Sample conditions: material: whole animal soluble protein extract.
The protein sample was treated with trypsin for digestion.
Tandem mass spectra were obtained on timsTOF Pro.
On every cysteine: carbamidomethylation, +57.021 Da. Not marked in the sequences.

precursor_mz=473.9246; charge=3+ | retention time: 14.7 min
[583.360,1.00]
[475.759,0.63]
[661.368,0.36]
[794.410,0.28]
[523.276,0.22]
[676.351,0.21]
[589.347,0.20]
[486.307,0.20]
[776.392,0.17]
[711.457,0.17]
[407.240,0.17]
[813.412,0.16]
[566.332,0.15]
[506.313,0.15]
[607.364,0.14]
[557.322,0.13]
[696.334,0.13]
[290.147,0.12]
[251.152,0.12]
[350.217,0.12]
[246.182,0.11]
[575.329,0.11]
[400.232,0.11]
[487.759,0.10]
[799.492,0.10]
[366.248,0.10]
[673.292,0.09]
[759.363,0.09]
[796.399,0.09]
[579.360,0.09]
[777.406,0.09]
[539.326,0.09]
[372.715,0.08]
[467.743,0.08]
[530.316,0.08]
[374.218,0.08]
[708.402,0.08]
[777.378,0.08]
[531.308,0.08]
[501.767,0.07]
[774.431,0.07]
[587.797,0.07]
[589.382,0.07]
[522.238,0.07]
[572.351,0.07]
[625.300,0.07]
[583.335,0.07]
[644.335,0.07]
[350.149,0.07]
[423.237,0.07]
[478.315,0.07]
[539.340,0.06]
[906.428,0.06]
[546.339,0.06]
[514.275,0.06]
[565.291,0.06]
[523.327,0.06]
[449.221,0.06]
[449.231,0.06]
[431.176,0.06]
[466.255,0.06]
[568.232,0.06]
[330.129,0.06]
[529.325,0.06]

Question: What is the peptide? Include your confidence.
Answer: HLVGVTHTEAEVK
Posterior probability: 99%
Alternative assignments: none close

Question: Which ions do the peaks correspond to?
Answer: y2 at 246.182, y6 at 676.351, y7 at 813.412, b2 at 251.152, b3 at 350.217, b4 at 407.240, b5 at 506.313, b6 at 607.364, b7(2+) at 372.715, b8(2+) at 423.237, b9(2+) at 487.759, b10(2+) at 523.276, b11(2+) at 587.797, y8-NH3(2+) at 449.221, b6-H2O at 589.347, b10-H2O(2+) at 514.275, a5 at 478.315, a6 at 579.360, int. EAE at 330.129, int. TEAE at 431.176

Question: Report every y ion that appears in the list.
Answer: y2, y6 and y7.

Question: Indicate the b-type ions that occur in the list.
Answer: b2, b3, b4, b5, b6, b7, b8, b9, b10 and b11.